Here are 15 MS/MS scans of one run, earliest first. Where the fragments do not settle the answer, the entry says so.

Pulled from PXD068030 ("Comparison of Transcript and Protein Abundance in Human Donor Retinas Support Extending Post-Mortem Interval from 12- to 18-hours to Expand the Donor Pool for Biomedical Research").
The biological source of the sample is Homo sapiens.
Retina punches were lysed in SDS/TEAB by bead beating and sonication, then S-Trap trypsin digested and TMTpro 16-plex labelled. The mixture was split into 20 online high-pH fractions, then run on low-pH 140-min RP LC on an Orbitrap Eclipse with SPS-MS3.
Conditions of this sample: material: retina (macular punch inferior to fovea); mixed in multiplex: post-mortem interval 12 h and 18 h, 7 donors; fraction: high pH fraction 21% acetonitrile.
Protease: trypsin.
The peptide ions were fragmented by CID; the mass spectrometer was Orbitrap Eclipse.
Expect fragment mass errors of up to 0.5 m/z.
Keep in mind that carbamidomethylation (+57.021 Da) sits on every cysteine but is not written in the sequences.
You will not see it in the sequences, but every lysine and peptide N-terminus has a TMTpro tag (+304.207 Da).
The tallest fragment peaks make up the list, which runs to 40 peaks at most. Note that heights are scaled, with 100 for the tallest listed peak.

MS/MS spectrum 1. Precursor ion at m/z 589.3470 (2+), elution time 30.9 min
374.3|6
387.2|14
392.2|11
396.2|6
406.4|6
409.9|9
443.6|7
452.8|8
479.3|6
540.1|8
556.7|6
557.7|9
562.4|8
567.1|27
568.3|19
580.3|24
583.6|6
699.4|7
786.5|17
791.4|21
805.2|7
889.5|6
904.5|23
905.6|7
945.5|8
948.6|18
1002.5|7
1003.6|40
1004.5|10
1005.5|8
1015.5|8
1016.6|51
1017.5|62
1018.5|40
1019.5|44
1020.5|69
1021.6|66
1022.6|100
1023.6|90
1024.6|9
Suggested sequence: SSGPTGLVR
Estimated probability: 90%
Lower-ranked matches: nothing close
PTMs: only the fixed ones
Residues the ladder does not order: G3-G6
Labelled peaks: 387.2 = y(3), 392.2 = b(1), 479.3 = b(2), 580.3 = p-H2O^2, 699.4 = y(7), 786.5 = y(8), 791.4 = b(6), 904.5 = b(7), 905.6 = b(7) M+1, 1003.6 = b(8), 1004.5 = b(8) M+1

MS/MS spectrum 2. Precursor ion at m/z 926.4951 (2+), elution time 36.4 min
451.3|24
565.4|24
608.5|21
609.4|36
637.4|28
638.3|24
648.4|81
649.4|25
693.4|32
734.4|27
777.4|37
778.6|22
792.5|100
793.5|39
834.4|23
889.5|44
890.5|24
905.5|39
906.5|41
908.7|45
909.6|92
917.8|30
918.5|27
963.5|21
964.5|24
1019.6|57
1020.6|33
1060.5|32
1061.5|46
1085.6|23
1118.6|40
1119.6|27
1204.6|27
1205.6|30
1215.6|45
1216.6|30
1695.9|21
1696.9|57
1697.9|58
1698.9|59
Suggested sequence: M[+15.9949]IEDYWGVSK
Estimated probability: 50%
Lower-ranked matches: TLSSMEDFWK - 5%
Different peptides fit this precursor.
Labelled peaks, assuming the first: 451.3 = y(1), 565.4 = b(2), 637.4 = y(3), 917.8 = p-H2O^2, 1215.6 = b(7), 1216.6 = b(7) M+1

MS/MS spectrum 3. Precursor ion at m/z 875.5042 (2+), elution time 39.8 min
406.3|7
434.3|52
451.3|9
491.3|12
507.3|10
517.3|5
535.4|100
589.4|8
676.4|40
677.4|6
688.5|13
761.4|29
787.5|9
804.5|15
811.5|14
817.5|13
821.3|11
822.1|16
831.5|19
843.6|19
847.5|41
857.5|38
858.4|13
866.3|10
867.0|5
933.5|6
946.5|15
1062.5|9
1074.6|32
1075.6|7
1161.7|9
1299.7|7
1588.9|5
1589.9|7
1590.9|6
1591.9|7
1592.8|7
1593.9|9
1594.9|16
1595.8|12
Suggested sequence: GNIVEEQPQK
Estimated probability: 99%
Lower-ranked matches: nothing close
PTMs: only the fixed ones
Residues the ladder does not order: G1-I3, P8-Q9
Labelled peaks: 434.3 = y(1)-NH3, 451.3 = y(1), 589.4 = b(3), 676.4 = y(3), 677.4 = y(3) M+1, 688.5 = b(4), 787.5 = y(4)-NH3, 804.5 = y(4), 817.5 = b(5), 866.3 = p-H2O^2, 933.5 = y(5), 946.5 = b(6), 1062.5 = y(6), 1074.6 = b(7), 1075.6 = b(7) M+1, 1161.7 = y(7), 1299.7 = b(9)

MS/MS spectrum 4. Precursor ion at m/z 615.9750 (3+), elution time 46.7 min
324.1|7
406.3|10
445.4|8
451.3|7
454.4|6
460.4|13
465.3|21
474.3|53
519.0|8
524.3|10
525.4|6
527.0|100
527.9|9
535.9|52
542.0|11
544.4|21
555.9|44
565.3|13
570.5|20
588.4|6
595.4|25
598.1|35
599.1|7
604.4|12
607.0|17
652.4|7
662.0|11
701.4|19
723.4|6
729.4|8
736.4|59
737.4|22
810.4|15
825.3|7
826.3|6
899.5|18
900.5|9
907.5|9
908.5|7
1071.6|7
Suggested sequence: AFEASHYPDVYSR
Estimated probability: 99%
Lower-ranked matches: nothing close
PTMs: only the fixed ones
Residues the ladder does not order: A1-E3, V10-R13
Labelled peaks: 465.3 = b(6)-H2O^2, 474.3 = b(6)^2, 519.0 = y(8)^2, 524.3 = y(4), 555.9 = b(7)^2, 595.4 = b(8)-H2O^2, 598.1 = y(10)^2, 604.4 = b(8)^2, 652.4 = b(3), 662.0 = b(9)^2, 723.4 = b(4), 736.4 = y(6), 737.4 = y(6) M+1, 810.4 = b(5), 899.5 = y(7), 900.5 = y(7) M+1

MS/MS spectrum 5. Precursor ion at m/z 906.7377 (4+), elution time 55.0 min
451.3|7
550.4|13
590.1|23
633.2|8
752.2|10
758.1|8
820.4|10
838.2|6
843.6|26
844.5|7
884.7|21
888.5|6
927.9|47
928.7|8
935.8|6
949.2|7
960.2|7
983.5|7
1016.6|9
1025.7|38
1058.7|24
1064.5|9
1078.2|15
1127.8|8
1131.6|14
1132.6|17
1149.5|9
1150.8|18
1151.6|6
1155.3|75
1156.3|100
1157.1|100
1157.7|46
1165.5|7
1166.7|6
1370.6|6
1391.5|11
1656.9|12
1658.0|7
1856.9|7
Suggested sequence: EEQEYEEEVEEEPRPAAKPPVVK
Estimated probability: 99%
Lower-ranked matches: nothing close
PTMs: only the fixed ones
Residues the ladder does not order: E2-E4, P13-R14, P15-K18, P20-V21
Labelled peaks: 451.3 = y(1), 550.4 = y(2), 590.1 = y(11)^3, 633.2 = y(12)^3, 752.2 = y(15)^3, 758.1 = y(9)^2, 820.4 = b(4), 838.2 = y(17)^3, 843.6 = y(5), 844.5 = y(5) M+1, 884.7 = y(11)^2, 927.9 = b(18)^3, 935.8 = y(19)^3, 949.2 = y(12)^2, 960.2 = b(19)^3, 983.5 = b(5), 1025.7 = b(21)^3, 1064.5 = y(22)^3, 1078.2 = y(14)^2, 1127.8 = y(15)^2, 1370.6 = b(8), 1391.5 = b(18)^2, 1856.9 = b(12)

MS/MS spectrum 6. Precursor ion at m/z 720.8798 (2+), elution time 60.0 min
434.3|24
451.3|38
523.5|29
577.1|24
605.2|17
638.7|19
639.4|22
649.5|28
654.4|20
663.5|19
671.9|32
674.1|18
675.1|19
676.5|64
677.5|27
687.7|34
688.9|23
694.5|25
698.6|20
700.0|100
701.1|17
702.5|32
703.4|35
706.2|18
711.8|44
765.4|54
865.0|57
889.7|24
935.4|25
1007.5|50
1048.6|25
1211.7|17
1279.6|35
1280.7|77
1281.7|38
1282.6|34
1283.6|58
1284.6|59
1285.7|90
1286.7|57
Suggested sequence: ELEMQISMR
Estimated probability: 90%
Lower-ranked matches: nothing close
PTMs: only the fixed ones
Residues the ladder does not order: L2-E3, M4-Q5, S7-R9
Labelled peaks: 434.3 = b(1), 676.5 = b(3), 677.5 = b(3) M+1, 711.8 = p-H2O^2, 765.4 = y(6), 935.4 = b(5), 1007.5 = y(8), 1048.6 = b(6)

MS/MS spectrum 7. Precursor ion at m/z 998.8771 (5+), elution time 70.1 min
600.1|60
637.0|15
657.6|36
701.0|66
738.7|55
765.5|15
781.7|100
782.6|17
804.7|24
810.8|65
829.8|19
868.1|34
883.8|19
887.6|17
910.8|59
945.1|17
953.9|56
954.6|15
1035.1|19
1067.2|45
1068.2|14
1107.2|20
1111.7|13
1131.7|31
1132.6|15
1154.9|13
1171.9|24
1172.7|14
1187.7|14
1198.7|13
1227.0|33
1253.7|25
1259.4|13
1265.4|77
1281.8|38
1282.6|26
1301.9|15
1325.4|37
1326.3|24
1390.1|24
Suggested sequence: LKDLGHPVEEEDELESGDQEDEDDESEDPGKDLDHI
Estimated probability: 90%
Lower-ranked matches: nothing close
PTMs: only the fixed ones
Residues the ladder does not order: L1-H6, P7-L14, G17-D18, D21-E22, S26-E27, P29-I36
Labelled peaks: 600.1 = y(8)^2, 637.0 = b(6)^2, 657.6 = y(9)^2, 765.5 = y(11)^2, 868.1 = b(18)^3, 883.8 = y(21)^3, 887.6 = y(13)^2, 910.8 = b(19)^3, 945.1 = y(14)^2, 953.9 = b(20)^3, 1035.1 = b(22)^3, 1067.2 = y(16)^2, 1107.2 = b(14)^2, 1111.7 = b(24)^3, 1131.7 = y(17)^2 or y(27)^3, 1154.9 = b(25)^3, 1171.9 = b(15)^2, 1198.7 = y(8), 1281.8 = y(20)^2, 1325.4 = y(21)^2, 1390.1 = y(22)^2

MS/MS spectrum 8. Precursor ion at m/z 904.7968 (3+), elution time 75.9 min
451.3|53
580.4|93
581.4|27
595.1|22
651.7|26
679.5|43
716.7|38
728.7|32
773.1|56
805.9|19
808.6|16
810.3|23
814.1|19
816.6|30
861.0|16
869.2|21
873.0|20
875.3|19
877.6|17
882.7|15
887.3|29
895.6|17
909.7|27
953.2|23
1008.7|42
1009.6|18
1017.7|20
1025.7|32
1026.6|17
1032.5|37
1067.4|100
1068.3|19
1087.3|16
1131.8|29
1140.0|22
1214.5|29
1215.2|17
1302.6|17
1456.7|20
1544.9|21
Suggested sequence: VSYQDYEIEISDASEVEK
Estimated probability: 90%
Lower-ranked matches: nothing close
PTMs: only the fixed ones
Residues the ladder does not order: V1-I8, D12-A13
Labelled peaks: 451.3 = y(1), 580.4 = y(2), 581.4 = y(2) M+1, 679.5 = y(3), 716.7 = b(9)^2, 773.1 = b(10)^2, 808.6 = y(4), 816.6 = b(11)^2, 877.6 = y(5)-H2O, 895.6 = y(5), 909.7 = b(13)^2, 953.2 = b(14)^2, 1008.7 = b(15)-H2O^2, 1017.7 = b(15)^2, 1067.4 = b(16)^2, 1131.8 = b(17)^2, 1302.6 = b(8), 1544.9 = b(10)

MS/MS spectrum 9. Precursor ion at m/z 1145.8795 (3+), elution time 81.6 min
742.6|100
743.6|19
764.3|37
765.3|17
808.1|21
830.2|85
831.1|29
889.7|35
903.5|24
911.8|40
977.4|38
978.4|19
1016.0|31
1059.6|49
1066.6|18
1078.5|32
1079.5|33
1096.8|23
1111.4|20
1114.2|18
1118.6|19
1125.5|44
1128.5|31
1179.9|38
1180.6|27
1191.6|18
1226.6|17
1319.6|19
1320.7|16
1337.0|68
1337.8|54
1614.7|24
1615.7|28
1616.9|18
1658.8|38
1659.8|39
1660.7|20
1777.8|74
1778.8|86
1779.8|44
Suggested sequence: EEVLQYCQEMYPELQITNVM[+15.9949]EANQR
Estimated probability: 90%
Lower-ranked matches: nothing close
PTMs: oxidation on M20
Residues the ladder does not order: E1-Q5, Q8-M10, P12-L14, N18-V19, M20-R25
Labelled peaks: 764.3 = y(6), 765.3 = y(6) M+1, 808.1 = b(10)^2, 830.2 = y(14)^2, 903.5 = b(5), 911.8 = y(15)^2, 977.4 = y(8), 978.4 = y(8) M+1, 1066.6 = b(6), 1078.5 = y(9), 1114.2 = b(15)-H2O^2, 1179.9 = b(16)^2, 1191.6 = y(10), 1226.6 = b(7), 1319.6 = y(11), 1320.7 = y(11) M+1, 1337.0 = b(19)^2, 1614.7 = b(10), 1615.7 = b(10) M+1, 1658.8 = y(14), 1659.8 = y(14) M+1, 1777.8 = b(11), 1778.8 = b(11) M+1

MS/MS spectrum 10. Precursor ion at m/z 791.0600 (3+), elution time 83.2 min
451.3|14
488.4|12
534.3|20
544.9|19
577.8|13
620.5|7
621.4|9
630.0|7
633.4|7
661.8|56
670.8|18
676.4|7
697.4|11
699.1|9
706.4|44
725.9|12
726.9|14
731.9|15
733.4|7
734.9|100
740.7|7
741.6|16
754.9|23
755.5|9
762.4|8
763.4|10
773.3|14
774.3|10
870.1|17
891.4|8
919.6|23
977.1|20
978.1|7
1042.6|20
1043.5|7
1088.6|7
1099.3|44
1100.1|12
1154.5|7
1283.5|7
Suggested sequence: VSELNQLCTMEEVDMIR
Estimated probability: 90%
Lower-ranked matches: nothing close
PTMs: only the fixed ones
Residues the ladder does not order: V1-E3, N5-Q6, C8-M10
Labelled peaks: 488.4 = b(6)^2, 534.3 = y(4), 544.9 = b(7)^2, 620.5 = b(3), 699.1 = y(11)^2, 731.9 = b(10)-H2O^2, 733.4 = b(4), 762.4 = y(6), 870.1 = b(12)^2, 891.4 = y(7), 919.6 = b(13)^2, 977.1 = b(14)^2, 1042.6 = b(15)^2, 1088.6 = b(7), 1099.3 = b(16)^2, 1283.5 = y(10)

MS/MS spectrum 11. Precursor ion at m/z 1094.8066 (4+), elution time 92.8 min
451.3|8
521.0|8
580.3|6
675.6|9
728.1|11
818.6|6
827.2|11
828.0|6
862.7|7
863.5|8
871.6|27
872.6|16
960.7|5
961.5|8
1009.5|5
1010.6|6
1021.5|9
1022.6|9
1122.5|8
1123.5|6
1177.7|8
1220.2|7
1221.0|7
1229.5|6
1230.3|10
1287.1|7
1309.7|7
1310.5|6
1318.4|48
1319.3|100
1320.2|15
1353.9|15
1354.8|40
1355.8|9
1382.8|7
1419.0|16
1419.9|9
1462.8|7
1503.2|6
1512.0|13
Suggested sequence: SITNSTLTSTGSSEAPVSFDGLPLEEEALEGDGSLEK
Estimated probability: 90%
Lower-ranked matches: nothing close
PTMs: only the fixed ones
Residues the ladder does not order: S1-L7, S9-S12, S13-E14, P16-E30, G31-L35
Labelled peaks: 451.3 = y(1), 580.3 = y(2), 728.1 = b(12)^2, 871.6 = b(15)^2, 1009.5 = y(7), 1021.5 = b(7), 1122.5 = b(8), 1123.5 = b(8) M+1, 1318.4 = y(22)^2, 1353.9 = y(23)^2

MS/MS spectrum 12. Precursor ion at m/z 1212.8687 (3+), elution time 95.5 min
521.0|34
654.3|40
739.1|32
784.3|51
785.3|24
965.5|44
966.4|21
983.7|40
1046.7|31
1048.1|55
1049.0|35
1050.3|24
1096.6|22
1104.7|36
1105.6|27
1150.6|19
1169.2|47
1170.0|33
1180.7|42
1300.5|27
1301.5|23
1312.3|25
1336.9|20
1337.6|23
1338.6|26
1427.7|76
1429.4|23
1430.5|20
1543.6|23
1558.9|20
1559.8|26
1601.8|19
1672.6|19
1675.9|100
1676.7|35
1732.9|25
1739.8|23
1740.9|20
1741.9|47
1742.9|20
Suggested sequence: MAFPVDMLENCSHEELENSAEDYMSDLR
Estimated probability: 90%
Lower-ranked matches: nothing close
PTMs: only the fixed ones
Residues the ladder does not order: M1-F3, P4-D6, L8-E9, N10-E14, N18-D22, Y23-R28
Labelled peaks: 654.3 = b(3), 784.3 = y(6), 785.3 = y(6) M+1, 965.5 = b(6), 966.4 = b(6) M+1, 983.7 = b(14)^2, 1048.1 = b(15)^2, 1096.6 = b(7), 1104.7 = b(16)^2, 1169.2 = b(17)^2, 1300.5 = y(11), 1301.5 = y(11) M+1, 1336.9 = y(22)^2, 1338.6 = b(9), 1429.4 = y(12), 1430.5 = y(12) M+1

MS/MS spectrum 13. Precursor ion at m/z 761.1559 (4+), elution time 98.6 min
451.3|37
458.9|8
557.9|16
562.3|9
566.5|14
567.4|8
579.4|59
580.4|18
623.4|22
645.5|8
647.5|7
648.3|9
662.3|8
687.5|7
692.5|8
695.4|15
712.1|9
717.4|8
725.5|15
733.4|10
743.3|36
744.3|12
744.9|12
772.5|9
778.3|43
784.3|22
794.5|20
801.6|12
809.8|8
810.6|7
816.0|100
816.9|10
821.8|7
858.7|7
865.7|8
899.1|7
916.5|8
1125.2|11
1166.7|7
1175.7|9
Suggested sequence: IQQLESELQDLEM[+15.9949]ENQTLQK
Estimated probability: 90%
Lower-ranked matches: nothing close
PTMs: oxidation on M13
Residues the ladder does not order: I1-E5, S6-L8, E12-Q16
Labelled peaks: 451.3 = y(1), 458.9 = b(5)^2, 562.3 = y(2)-NH3, 579.4 = y(2), 580.4 = y(2) M+1, 687.5 = b(9)^2, 692.5 = y(3), 744.9 = b(10)^2, 801.6 = b(11)^2, 899.1 = y(12)^2, 916.5 = b(5), 1125.2 = b(16)^2, 1166.7 = b(17)-H2O^2, 1175.7 = b(17)^2 or y(17)-H2O^2

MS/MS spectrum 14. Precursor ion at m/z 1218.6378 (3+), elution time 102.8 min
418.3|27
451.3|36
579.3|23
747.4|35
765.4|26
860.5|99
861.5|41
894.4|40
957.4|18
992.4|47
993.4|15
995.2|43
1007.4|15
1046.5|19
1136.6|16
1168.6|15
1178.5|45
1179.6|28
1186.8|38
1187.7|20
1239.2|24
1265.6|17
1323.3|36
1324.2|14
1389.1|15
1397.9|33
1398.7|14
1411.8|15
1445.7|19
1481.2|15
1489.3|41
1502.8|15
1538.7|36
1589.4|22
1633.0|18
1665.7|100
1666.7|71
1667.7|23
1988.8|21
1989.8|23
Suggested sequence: NTNILPTEEEGYPLLSAEIEEIEDAQK
Estimated probability: 99%
Lower-ranked matches: nothing close
PTMs: only the fixed ones
Residues the ladder does not order: N1-I4, T7-I19, D24-A25
Labelled peaks: 451.3 = y(1), 579.3 = y(2), 747.4 = b(4), 765.4 = y(4), 860.5 = b(5), 861.5 = b(5) M+1, 894.4 = y(5), 957.4 = b(6), 995.2 = y(15)^2 or b(15)^2, 1007.4 = y(6), 1136.6 = y(7), 1265.6 = y(8), 1389.1 = y(22)-NH3^2 or y(22)-H2O^2, 1397.9 = y(22)^2, 1502.8 = b(11) or b(24)^2, 1538.7 = b(25)^2, 1665.7 = y(12) or b(12), 1988.8 = y(15) or b(15)

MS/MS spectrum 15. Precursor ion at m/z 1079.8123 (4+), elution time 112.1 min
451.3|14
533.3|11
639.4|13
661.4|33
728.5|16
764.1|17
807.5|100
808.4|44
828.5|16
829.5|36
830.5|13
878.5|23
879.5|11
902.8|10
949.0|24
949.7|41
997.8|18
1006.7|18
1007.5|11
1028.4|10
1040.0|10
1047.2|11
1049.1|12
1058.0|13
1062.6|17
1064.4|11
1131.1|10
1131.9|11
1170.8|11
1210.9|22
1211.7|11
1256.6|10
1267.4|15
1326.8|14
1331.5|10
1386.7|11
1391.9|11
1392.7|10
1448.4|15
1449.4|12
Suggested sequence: DIQPAPSAEELAEQLDLGEEASALLLEDGEAPASTK
Estimated probability: 90%
Lower-ranked matches: nothing close
PTMs: only the fixed ones
Residues the ladder does not order: D1-I2, P4-A5, P6-L11, A12-E13, L17-L24, L26-E30, P32-A33, S34-T35
Labelled peaks: 451.3 = y(1), 533.3 = b(2), 639.4 = y(3), 661.4 = b(3), 728.5 = b(11)^2, 807.5 = y(5), 808.4 = y(5) M+1, 828.5 = b(13)^2, 829.5 = b(5), 830.5 = b(5) M+1, 878.5 = y(6), 879.5 = y(6) M+1, 1006.7 = b(16)^2, 1210.9 = y(21)^2, 1267.4 = y(22)^2, 1331.5 = y(23)^2, 1386.7 = y(24)-H2O^2, 1391.9 = b(24)^2, 1448.4 = b(25)^2